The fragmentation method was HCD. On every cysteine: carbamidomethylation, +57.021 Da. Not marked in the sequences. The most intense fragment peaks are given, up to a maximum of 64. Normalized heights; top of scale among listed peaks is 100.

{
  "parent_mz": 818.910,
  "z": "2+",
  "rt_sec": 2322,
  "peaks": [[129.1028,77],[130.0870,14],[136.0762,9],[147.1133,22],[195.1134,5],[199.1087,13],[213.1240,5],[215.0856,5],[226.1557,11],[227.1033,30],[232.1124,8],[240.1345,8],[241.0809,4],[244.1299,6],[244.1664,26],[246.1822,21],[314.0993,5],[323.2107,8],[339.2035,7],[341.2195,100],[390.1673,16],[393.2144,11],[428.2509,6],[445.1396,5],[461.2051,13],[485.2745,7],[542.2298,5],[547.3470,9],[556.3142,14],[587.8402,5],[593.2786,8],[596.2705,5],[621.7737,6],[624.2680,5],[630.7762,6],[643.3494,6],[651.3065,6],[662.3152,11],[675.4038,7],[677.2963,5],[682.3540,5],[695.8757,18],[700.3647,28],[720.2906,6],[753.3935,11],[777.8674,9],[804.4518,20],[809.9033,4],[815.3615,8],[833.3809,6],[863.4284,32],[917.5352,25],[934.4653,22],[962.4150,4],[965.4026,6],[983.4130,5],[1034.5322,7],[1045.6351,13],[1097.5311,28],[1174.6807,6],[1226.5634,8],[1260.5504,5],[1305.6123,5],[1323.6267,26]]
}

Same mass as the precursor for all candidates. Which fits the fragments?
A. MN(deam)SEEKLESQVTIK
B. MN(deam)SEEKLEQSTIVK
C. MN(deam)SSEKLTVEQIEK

Candidate B, MN(deam)SEEKLEQSTIVK. The counts of b and y ions that match are 12 for A, 14 for B and 3 for C.

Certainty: very strong, 99%
Explained peaks: 129.10 = y1-H2O, 130.09 = y1-NH3, 147.11 = y1, 246.18 = y2, 445.14 = b4-H2O, 547.35 = y5, 587.84 = y10^2, 630.78 = b11-H2O^2, 643.35 = y11-H2O^2, 675.40 = y6, 695.88 = y12^2, 720.29 = b6, 753.39 = y13^2, 804.45 = y7, 809.90 = parent-H2O^2, 815.36 = b7-H2O, 833.38 = b7, 917.54 = y8, 962.42 = b8, 1045.64 = y9, 1174.68 = y10, 1260.55 = b11-H2O